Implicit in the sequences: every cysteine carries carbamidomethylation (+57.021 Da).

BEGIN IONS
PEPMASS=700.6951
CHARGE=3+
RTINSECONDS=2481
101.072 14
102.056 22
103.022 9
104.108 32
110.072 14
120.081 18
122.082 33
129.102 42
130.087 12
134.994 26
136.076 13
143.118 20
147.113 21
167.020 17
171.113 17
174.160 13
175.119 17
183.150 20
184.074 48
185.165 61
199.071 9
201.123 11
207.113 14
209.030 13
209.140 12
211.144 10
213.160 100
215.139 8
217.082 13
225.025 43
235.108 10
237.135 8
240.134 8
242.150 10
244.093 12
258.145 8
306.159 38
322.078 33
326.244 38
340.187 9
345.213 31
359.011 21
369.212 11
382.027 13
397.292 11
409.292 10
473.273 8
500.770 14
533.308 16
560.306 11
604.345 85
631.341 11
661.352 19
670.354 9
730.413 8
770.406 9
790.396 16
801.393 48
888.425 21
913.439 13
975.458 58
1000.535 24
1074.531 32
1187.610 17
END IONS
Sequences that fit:
- KQQDAVNELSEQVDQLQK [90%]
Precursor error: +6.7 ppm; Cleavages seen: 5 of 17; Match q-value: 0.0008; Precursor neutral mass: 2099.063 Da; Order not shown by the fragments: K1-V6, N7-E8, L9-Q12, D14-Q17
Fragment matches:
y1-H2O	129.102
immonium E	102.056
y1	147.113
immonium Q	101.072
b8	913.439
y1-NH3	130.087
y5	631.341
b6	670.354
y6	730.413
b2-NH3	240.134
y2-NH3	258.145
Likely also present: IVIVSSPSPVDMR, 2+, precursor 700.38. Ions: y1 175.119, b2 213.160, y2 306.159, b3 326.244, y7 801.393, y8 888.425, y9 975.458, y10 1074.531, y11 1187.610

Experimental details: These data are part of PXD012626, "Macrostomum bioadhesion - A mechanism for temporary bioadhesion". Source species: Macrostomum lignano. Recorded for this sample: strain: DV1. For digestion, trypsin was used. Fragmentation by HCD; spectra measured on Q Exactive.